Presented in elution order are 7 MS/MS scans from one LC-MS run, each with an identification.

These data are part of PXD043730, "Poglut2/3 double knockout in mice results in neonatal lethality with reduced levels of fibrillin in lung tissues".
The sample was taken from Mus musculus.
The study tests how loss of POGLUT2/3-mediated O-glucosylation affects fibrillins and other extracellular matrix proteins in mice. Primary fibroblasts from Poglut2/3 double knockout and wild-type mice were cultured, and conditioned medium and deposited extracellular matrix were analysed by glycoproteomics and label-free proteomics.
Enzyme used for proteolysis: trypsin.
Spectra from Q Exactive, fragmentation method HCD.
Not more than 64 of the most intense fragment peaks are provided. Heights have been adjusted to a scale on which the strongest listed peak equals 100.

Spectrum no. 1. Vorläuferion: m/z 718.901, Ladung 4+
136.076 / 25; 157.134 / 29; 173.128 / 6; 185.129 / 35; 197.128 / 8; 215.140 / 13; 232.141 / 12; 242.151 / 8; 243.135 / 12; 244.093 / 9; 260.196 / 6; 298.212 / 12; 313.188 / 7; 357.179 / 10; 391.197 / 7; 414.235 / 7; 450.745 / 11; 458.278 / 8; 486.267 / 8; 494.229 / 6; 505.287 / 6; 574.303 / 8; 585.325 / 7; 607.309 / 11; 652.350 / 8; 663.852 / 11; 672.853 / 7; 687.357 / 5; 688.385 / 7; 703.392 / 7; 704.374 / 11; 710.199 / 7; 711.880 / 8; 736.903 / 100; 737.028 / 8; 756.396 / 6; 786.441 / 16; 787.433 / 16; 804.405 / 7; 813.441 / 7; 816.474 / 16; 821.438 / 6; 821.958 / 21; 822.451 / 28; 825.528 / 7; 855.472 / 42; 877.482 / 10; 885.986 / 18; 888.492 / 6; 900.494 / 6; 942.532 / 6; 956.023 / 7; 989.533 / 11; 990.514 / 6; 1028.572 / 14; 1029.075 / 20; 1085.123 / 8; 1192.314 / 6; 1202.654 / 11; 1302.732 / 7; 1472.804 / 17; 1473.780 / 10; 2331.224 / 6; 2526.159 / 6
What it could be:
#1 LALENYITALQAVPPRPHHVFNMLK | 99%
Annotation:
136.076 / 25 (Imm-Y); 157.134 / 29 (a2); 173.128 / 6 (?); 185.129 / 35 (b2); 197.128 / 8 (internal-VP); 215.140 / 13 (internal-IT); 232.141 / 12 (?); 242.151 / 8 (internal-LQ); 243.135 / 12 (internal-LE); 244.093 / 9 (internal-EN); 260.196 / 6 (y2); 298.212 / 12 (b3); 313.188 / 7 (internal-ALQ); 357.179 / 10 (internal-LEN); 391.197 / 7 (internal-NYI); 414.235 / 7 (internal-TALQ); 450.745 / 11 (?); 458.278 / 8 (?); 486.267 / 8 (?); 494.229 / 6 (?); 505.287 / 6 (y4); 574.303 / 8 (?); 585.325 / 7 (internal-PPRPH); 607.309 / 11 (?); 652.350 / 8 (y5); 663.852 / 11 (?); 672.853 / 7 (?); 687.357 / 5 (?); 688.385 / 7 (y11^2); 703.392 / 7 (?); 704.374 / 11 (b6); 710.199 / 7 (?); 711.880 / 8 (?); 736.903 / 100 (y12^2); 737.028 / 8 (?); 756.396 / 6 (?); 786.441 / 16 (y13^2); 787.433 / 16 (?); 804.405 / 7 (?); 813.441 / 7 (y14-NH3^2); 816.474 / 16 (?); 821.438 / 6 (?); 821.958 / 21 (y14^2); 822.451 / 28 (?); 825.528 / 7 (?); 855.472 / 42 (?); 877.482 / 10 (y15-NH3^2); 885.986 / 18 (y15^2); 888.492 / 6 (y7); 900.494 / 6 (b8-H2O); 942.532 / 6 (y16^2); 956.023 / 7 (?); 989.533 / 11 (b9); 990.514 / 6 (?); 1028.572 / 14 (y18^2); 1029.075 / 20 (y18^2 isotope); 1085.123 / 8 (y19^2); 1192.314 / 6 (?); 1202.654 / 11 (?); 1302.732 / 7 (?); 1472.804 / 17 (y12); 1473.780 / 10 (?); 2331.224 / 6 (?); 2526.159 / 6 (?)

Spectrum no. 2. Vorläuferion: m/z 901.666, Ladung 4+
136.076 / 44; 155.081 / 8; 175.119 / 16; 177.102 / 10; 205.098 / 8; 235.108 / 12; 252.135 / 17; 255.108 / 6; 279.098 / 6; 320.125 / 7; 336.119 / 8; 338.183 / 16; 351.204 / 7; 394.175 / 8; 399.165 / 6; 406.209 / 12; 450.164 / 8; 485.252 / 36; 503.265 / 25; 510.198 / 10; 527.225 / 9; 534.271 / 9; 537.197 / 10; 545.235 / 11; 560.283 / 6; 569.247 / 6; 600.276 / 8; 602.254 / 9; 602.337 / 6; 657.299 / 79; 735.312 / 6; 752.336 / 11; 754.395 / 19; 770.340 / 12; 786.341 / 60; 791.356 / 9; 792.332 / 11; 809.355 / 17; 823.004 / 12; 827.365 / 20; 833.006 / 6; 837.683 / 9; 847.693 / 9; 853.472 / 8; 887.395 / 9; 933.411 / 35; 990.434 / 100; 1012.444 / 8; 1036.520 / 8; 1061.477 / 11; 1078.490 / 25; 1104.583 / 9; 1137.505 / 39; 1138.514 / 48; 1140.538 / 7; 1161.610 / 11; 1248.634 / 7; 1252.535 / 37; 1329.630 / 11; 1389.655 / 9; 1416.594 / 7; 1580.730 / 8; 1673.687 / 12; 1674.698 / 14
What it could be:
#1 GSQGSQGPAGPPGPPGPPGPPGVSGGGYDFGFEGDFYR | 90%
Annotation:
136.076 / 44 (Imm-Y); 155.081 / 8 (internal-GP); 175.119 / 16 (y1); 177.102 / 10 (internal-FG-CO); 205.098 / 8 (internal-FG); 235.108 / 12 (?); 252.135 / 17 (internal-GPP); 255.108 / 6 (b3-H2O); 279.098 / 6 (internal-YD); 320.125 / 7 (internal-DFG); 336.119 / 8 (internal-GYD); 338.183 / 16 (y2); 351.204 / 7 (internal-PPGV); 394.175 / 8 (?); 399.165 / 6 (b5-H2O); 406.209 / 12 (internal-PGPPG); 450.164 / 8 (?); 485.252 / 36 (y3); 503.265 / 25 (internal-PPGPPG); 510.198 / 10 (?); 527.225 / 9 (b6-H2O); 534.271 / 9 (?); 537.197 / 10 (?); 545.235 / 11 (b6); 560.283 / 6 (?); 569.247 / 6 (?); 600.276 / 8 (y4); 602.254 / 9 (b7); 602.337 / 6 (?); 657.299 / 79 (y5); 735.312 / 6 (?); 752.336 / 11 (b9-H2O); 754.395 / 19 (?); 770.340 / 12 (b9); 786.341 / 60 (y6); 791.356 / 9 (?); 792.332 / 11 (?); 809.355 / 17 (b10-H2O); 823.004 / 12 (?); 827.365 / 20 (b10); 833.006 / 6 (?); 837.683 / 9 (?); 847.693 / 9 (?); 853.472 / 8 (?); 887.395 / 9 (?); 933.411 / 35 (y7); 990.434 / 100 (y8); 1012.444 / 8 (y19^2); 1036.520 / 8 (?); 1061.477 / 11 (?); 1078.490 / 25 (b13); 1104.583 / 9 (?); 1137.505 / 39 (y9); 1138.514 / 48 (y9 isotope); 1140.538 / 7 (?); 1161.610 / 11 (?); 1248.634 / 7 (?); 1252.535 / 37 (y10); 1329.630 / 11 (b16); 1389.655 / 9 (?); 1416.594 / 7 (?); 1580.730 / 8 (b19); 1673.687 / 12 (y15); 1674.698 / 14 (y15 isotope)

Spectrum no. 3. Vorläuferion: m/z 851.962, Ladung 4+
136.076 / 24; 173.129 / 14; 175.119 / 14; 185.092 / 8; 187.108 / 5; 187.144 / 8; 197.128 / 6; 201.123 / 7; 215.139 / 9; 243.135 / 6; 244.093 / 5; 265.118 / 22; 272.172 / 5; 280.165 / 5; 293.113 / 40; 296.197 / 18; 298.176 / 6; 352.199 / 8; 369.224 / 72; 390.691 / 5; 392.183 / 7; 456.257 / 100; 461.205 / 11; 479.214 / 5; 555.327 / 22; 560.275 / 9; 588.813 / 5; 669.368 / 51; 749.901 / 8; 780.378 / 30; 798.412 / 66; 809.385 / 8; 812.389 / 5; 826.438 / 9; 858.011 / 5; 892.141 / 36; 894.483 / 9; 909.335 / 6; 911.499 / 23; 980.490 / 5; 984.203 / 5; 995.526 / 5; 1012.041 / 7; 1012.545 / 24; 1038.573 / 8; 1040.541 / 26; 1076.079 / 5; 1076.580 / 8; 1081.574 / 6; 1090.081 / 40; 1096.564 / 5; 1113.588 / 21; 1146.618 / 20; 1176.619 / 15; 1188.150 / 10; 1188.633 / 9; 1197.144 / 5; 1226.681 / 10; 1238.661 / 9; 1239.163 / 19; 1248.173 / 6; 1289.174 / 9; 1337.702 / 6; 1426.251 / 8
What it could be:
#1 YEVSVYALKDTLTSRPAQGVITTLENVSPPR | 99%
Annotation:
136.076 / 24 (Imm-Y); 173.129 / 14 (?); 175.119 / 14 (y1); 185.092 / 8 (internal-SP); 187.108 / 5 (internal-VS); 187.144 / 8 (internal-TL-CO); 197.128 / 6 (internal-TL-H2O); 201.123 / 7 (?); 215.139 / 9 (internal-TL); 243.135 / 6 (internal-LE); 244.093 / 5 (internal-EN); 265.118 / 22 (a2); 272.172 / 5 (y2); 280.165 / 5 (?); 293.113 / 40 (b2); 296.197 / 18 (?); 298.176 / 6 (?); 352.199 / 8 (y3-NH3); 369.224 / 72 (y3); 390.691 / 5 (?); 392.183 / 7 (b3); 456.257 / 100 (y4); 461.205 / 11 (b4-H2O); 479.214 / 5 (b4); 555.327 / 22 (y5); 560.275 / 9 (b5-H2O); 588.813 / 5 (?); 669.368 / 51 (y6); 749.901 / 8 (?); 780.378 / 30 (?); 798.412 / 66 (y7); 809.385 / 8 (?); 812.389 / 5 (b7); 826.438 / 9 (?); 858.011 / 5 (?); 892.141 / 36 (?); 894.483 / 9 (?); 909.335 / 6 (?); 911.499 / 23 (y8); 980.490 / 5 (?); 984.203 / 5 (?); 995.526 / 5 (y9-NH3); 1012.041 / 7 (b18^2); 1012.545 / 24 (y9); 1038.573 / 8 (?); 1040.541 / 26 (b19^2); 1076.079 / 5 (?); 1076.580 / 8 (?); 1081.574 / 6 (b20-NH3^2); 1090.081 / 40 (b20^2); 1096.564 / 5 (y10-NH3); 1113.588 / 21 (y10); 1146.618 / 20 (b21^2); 1176.619 / 15 (y22^2); 1188.150 / 10 (b22-H2O^2); 1188.633 / 9 (b22-NH3^2); 1197.144 / 5 (b22^2); 1226.681 / 10 (y11); 1238.661 / 9 (b23-H2O^2); 1239.163 / 19 (b23-NH3^2); 1248.173 / 6 (?); 1289.174 / 9 (?); 1337.702 / 6 (?); 1426.251 / 8 (?)

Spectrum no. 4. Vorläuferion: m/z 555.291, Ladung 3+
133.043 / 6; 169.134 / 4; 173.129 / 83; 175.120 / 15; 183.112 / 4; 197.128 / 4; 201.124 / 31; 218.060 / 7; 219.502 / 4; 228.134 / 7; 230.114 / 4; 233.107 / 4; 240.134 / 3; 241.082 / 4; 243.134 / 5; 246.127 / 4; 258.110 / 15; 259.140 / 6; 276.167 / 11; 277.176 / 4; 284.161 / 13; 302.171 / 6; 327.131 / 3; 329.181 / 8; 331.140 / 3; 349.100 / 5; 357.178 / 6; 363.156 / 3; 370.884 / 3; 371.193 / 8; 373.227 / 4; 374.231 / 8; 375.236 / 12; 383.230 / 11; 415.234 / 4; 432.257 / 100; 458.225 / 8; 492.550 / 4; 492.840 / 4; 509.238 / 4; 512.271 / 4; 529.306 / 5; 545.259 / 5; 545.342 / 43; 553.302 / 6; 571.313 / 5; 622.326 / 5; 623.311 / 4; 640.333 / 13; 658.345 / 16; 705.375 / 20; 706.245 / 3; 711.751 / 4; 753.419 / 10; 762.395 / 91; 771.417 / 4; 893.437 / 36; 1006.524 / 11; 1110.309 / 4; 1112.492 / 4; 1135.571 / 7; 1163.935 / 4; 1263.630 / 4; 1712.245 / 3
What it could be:
#1 SITVQELMGC(cam)LGVTR | 99%
Annotation:
133.043 / 6 (Imm-C(cam)); 169.134 / 4 (?); 173.129 / 83 (a2); 175.120 / 15 (y1); 183.112 / 4 (b2-H2O); 197.128 / 4 (?); 201.124 / 31 (b2); 218.060 / 7 (internal-GC(cam)); 219.502 / 4 (?); 228.134 / 7 (internal-VQ); 230.114 / 4 (internal-QE-CO); 233.107 / 4 (?); 240.134 / 3 (?); 241.082 / 4 (?); 243.134 / 5 (internal-EL); 246.127 / 4 (?); 258.110 / 15 (internal-QE); 259.140 / 6 (y2-NH3); 276.167 / 11 (y2); 277.176 / 4 (?); 284.161 / 13 (b3-H2O); 302.171 / 6 (b3); 327.131 / 3 (?); 329.181 / 8 (internal-TVQ); 331.140 / 3 (?); 349.100 / 5 (internal-MGC(cam)); 357.178 / 6 (internal-VQE); 363.156 / 3 (?); 370.884 / 3 (?); 371.193 / 8 (internal-QEL); 373.227 / 4 (?); 374.231 / 8 (?); 375.236 / 12 (y3); 383.230 / 11 (b4-H2O); 415.234 / 4 (y4-NH3); 432.257 / 100 (y4); 458.225 / 8 (internal-TVQE); 492.550 / 4 (?); 492.840 / 4 (?); 509.238 / 4 (?); 512.271 / 4 (b5-NH3); 529.306 / 5 (b5); 545.259 / 5 (?); 545.342 / 43 (y5); 553.302 / 6 (?); 571.313 / 5 (?); 622.326 / 5 (?); 623.311 / 4 (y11-H2O^2); 640.333 / 13 (b6-H2O); 658.345 / 16 (b6); 705.375 / 20 (y6); 706.245 / 3 (?); 711.751 / 4 (?); 753.419 / 10 (b7-H2O); 762.395 / 91 (y7); 771.417 / 4 (b7); 893.437 / 36 (y8); 1006.524 / 11 (y9); 1110.309 / 4 (?); 1112.492 / 4 (?); 1135.571 / 7 (y10); 1163.935 / 4 (?); 1263.630 / 4 (y11); 1712.245 / 3 (?)

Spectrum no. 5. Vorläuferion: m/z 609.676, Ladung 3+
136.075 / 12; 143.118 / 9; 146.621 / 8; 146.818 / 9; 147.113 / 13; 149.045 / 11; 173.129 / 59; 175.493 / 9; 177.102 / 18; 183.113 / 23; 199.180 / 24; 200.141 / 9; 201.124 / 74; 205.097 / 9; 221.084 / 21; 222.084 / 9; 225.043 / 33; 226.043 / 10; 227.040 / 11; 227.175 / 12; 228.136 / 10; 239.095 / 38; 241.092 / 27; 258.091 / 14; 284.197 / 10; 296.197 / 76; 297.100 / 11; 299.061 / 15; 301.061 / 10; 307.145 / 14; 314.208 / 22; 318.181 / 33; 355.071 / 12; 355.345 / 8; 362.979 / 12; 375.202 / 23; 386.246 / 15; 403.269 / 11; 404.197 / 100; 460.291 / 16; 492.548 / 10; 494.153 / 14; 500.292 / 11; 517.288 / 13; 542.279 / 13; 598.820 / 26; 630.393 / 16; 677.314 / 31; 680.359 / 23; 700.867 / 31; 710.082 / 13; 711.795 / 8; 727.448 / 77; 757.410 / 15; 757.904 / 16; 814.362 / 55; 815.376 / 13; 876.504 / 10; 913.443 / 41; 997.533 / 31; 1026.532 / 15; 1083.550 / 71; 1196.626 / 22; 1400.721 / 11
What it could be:
#1 ISLLGFLGLVHC(cam)LPC(cam)K | 99%
Annotation:
136.075 / 12 (?); 143.118 / 9 (?); 146.621 / 8 (?); 146.818 / 9 (?); 147.113 / 13 (y1); 149.045 / 11 (?); 173.129 / 59 (a2); 175.493 / 9 (?); 177.102 / 18 (internal-GF-CO); 183.113 / 23 (b2-H2O); 199.180 / 24 (internal-LL-CO); 200.141 / 9 (?); 201.124 / 74 (b2); 205.097 / 9 (internal-GF); 221.084 / 21 (?); 222.084 / 9 (?); 225.043 / 33 (?); 226.043 / 10 (?); 227.040 / 11 (?); 227.175 / 12 (internal-LL); 228.136 / 10 (?); 239.095 / 38 (?); 241.092 / 27 (?); 258.091 / 14 (internal-PC(cam)); 284.197 / 10 (internal-LLG); 296.197 / 76 (b3-H2O); 297.100 / 11 (?); 299.061 / 15 (?); 301.061 / 10 (?); 307.145 / 14 (y2); 314.208 / 22 (b3); 318.181 / 33 (internal-LGF); 355.071 / 12 (?); 355.345 / 8 (?); 362.979 / 12 (?); 375.202 / 23 (internal-GFLG); 386.246 / 15 (?); 403.269 / 11 (?); 404.197 / 100 (y3); 460.291 / 16 (?); 492.548 / 10 (?); 494.153 / 14 (?); 500.292 / 11 (?); 517.288 / 13 (y4); 542.279 / 13 (y9^2); 598.820 / 26 (y10^2); 630.393 / 16 (?); 677.314 / 31 (y5); 680.359 / 23 (?); 700.867 / 31 (y12^2); 710.082 / 13 (?); 711.795 / 8 (?); 727.448 / 77 (?); 757.410 / 15 (y13^2); 757.904 / 16 (?); 814.362 / 55 (y6); 815.376 / 13 (?); 876.504 / 10 (?); 913.443 / 41 (y7); 997.533 / 31 (?); 1026.532 / 15 (y8); 1083.550 / 71 (y9); 1196.626 / 22 (y10); 1400.721 / 11 (y12)

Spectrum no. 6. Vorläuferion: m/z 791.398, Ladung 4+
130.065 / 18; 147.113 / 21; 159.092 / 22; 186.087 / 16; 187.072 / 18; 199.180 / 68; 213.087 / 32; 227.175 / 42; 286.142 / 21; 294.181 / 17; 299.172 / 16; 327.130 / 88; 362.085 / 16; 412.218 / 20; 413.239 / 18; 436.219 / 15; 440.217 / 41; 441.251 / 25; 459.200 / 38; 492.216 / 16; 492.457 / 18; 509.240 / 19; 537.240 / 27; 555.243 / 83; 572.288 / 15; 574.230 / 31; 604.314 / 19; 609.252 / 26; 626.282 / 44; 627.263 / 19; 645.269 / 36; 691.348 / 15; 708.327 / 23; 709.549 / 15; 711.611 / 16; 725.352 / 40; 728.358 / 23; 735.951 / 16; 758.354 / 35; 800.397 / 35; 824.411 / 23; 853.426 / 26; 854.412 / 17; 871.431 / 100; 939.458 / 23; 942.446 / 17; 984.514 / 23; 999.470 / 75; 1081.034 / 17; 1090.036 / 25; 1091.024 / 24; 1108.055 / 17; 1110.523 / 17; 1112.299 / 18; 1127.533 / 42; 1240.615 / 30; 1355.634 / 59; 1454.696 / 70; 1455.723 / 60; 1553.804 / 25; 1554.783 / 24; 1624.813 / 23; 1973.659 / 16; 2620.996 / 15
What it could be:
#1 LIADSWNAIPDNLDAVVDLQGGGHSYFFK | 99%
Annotation:
130.065 / 18 (?); 147.113 / 21 (y1); 159.092 / 22 (Imm-W); 186.087 / 16 (internal-NA); 187.072 / 18 (internal-AD); 199.180 / 68 (a2); 213.087 / 32 (internal-PD); 227.175 / 42 (b2); 286.142 / 21 (internal-DAV); 294.181 / 17 (y2); 299.172 / 16 (internal-NAI); 327.130 / 88 (internal-PDN); 362.085 / 16 (?); 412.218 / 20 (?); 413.239 / 18 (b4); 436.219 / 15 (?); 440.217 / 41 (internal-IPDN); 441.251 / 25 (y3); 459.200 / 38 (internal-SWNA); 492.216 / 16 (?); 492.457 / 18 (?); 509.240 / 19 (?); 537.240 / 27 (?); 555.243 / 83 (internal-PDNLD); 572.288 / 15 (?); 574.230 / 31 (?); 604.314 / 19 (y4); 609.252 / 26 (?); 626.282 / 44 (internal-PDNLDA); 627.263 / 19 (?); 645.269 / 36 (?); 691.348 / 15 (y5); 708.327 / 23 (?); 709.549 / 15 (?); 711.611 / 16 (?); 725.352 / 40 (?); 728.358 / 23 (?); 735.951 / 16 (?); 758.354 / 35 (?); 800.397 / 35 (b7); 824.411 / 23 (?); 853.426 / 26 (b8-H2O); 854.412 / 17 (b8-NH3); 871.431 / 100 (b8); 939.458 / 23 (?); 942.446 / 17 (y8); 984.514 / 23 (b9); 999.470 / 75 (y9); 1081.034 / 17 (y20-H2O^2); 1090.036 / 25 (y20^2); 1091.024 / 24 (?); 1108.055 / 17 (?); 1110.523 / 17 (?); 1112.299 / 18 (?); 1127.533 / 42 (y10); 1240.615 / 30 (y11); 1355.634 / 59 (y12); 1454.696 / 70 (y13); 1455.723 / 60 (?); 1553.804 / 25 (?); 1554.783 / 24 (?); 1624.813 / 23 (y15); 1973.659 / 16 (?); 2620.996 / 15 (?)

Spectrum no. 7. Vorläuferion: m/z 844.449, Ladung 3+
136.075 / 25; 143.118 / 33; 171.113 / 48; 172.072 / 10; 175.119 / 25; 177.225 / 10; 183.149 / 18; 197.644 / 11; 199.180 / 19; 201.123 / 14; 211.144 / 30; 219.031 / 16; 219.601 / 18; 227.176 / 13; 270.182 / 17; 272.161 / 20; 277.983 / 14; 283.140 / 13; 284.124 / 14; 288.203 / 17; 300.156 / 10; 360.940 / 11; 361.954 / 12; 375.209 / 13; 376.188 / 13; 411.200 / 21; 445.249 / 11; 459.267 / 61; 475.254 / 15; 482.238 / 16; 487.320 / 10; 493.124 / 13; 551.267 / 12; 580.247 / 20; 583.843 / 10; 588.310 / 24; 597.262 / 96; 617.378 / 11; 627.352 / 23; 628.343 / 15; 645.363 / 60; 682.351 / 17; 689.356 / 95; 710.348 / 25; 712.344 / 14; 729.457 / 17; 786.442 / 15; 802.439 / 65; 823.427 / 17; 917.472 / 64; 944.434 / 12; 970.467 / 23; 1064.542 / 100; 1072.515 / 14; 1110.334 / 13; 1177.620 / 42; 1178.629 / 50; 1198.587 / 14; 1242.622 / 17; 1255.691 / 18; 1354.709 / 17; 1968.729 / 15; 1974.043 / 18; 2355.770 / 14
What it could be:
#1 AVTPLYPANQADIIFDITEGNLR | 99%
Annotation:
136.075 / 25 (Imm-Y); 143.118 / 33 (a2); 171.113 / 48 (b2); 172.072 / 10 (internal-GN); 175.119 / 25 (y1); 177.225 / 10 (?); 183.149 / 18 (internal-PL-CO); 197.644 / 11 (?); 199.180 / 19 (internal-II-CO); 201.123 / 14 (internal-VT); 211.144 / 30 (internal-PL); 219.031 / 16 (?); 219.601 / 18 (?); 227.176 / 13 (internal-II); 270.182 / 17 (?); 272.161 / 20 (b3); 277.983 / 14 (?); 283.140 / 13 (internal-PAN); 284.124 / 14 (?); 288.203 / 17 (y2); 300.156 / 10 (internal-ADI); 360.940 / 11 (?); 361.954 / 12 (?); 375.209 / 13 (?); 376.188 / 13 (internal-IFD); 411.200 / 21 (internal-PANQ); 445.249 / 11 (?); 459.267 / 61 (y4); 475.254 / 15 (internal-TPLY); 482.238 / 16 (internal-PANQA); 487.320 / 10 (?); 493.124 / 13 (?); 551.267 / 12 (?); 580.247 / 20 (?); 583.843 / 10 (?); 588.310 / 24 (y5); 597.262 / 96 (internal-PANQAD); 617.378 / 11 (?); 627.352 / 23 (b6-H2O); 628.343 / 15 (?); 645.363 / 60 (b6); 682.351 / 17 (?); 689.356 / 95 (y6); 710.348 / 25 (?); 712.344 / 14 (?); 729.457 / 17 (?); 786.442 / 15 (?); 802.439 / 65 (y7); 823.427 / 17 (?); 917.472 / 64 (y8); 944.434 / 12 (?); 970.467 / 23 (?); 1064.542 / 100 (y9); 1072.515 / 14 (?); 1110.334 / 13 (?); 1177.620 / 42 (y10); 1178.629 / 50 (y10 isotope); 1198.587 / 14 (?); 1242.622 / 17 (?); 1255.691 / 18 (?); 1354.709 / 17 (b13); 1968.729 / 15 (?); 1974.043 / 18 (?); 2355.770 / 14 (?)